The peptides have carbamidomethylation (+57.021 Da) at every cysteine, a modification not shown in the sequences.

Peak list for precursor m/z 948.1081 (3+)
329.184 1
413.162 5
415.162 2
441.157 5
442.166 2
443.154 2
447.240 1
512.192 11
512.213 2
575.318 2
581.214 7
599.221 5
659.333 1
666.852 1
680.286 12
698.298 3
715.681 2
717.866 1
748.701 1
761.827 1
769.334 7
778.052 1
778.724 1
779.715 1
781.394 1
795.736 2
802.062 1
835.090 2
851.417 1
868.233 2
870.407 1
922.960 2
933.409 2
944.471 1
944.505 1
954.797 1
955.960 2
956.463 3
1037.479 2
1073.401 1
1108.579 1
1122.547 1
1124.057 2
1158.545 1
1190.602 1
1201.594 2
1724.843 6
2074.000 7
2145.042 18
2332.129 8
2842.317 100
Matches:
- (pyro)-QDDVASVAYWYQTHPHAPFAPLMSK, 0.90
Monoisotopic mass: 2841.3221 Da | Precursor error: -6.9 ppm | Explained intensity: 81% | Residues the ladder does not order: Q1-V4, Q12-T13, H14-A20, P21-K25
Interpreted peaks:
413.162 → a4
441.157 → b4
512.192 → b5
575.318 → y5
581.214 → b6-H2O
599.221 → b6
666.852 → y12^2
680.286 → b7-H2O
698.298 → b7
769.334 → b8
781.394 → y14^2
944.505 → y9-NH3
955.960 → y16^2
956.463 → y16^2 M+1
1037.479 → y17^2
1122.547 → y19^2
1201.594 → y21^2
1724.843 → y15
2074.000 → y17
2145.042 → y18
2842.317 → prec

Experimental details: Protease: trypsin.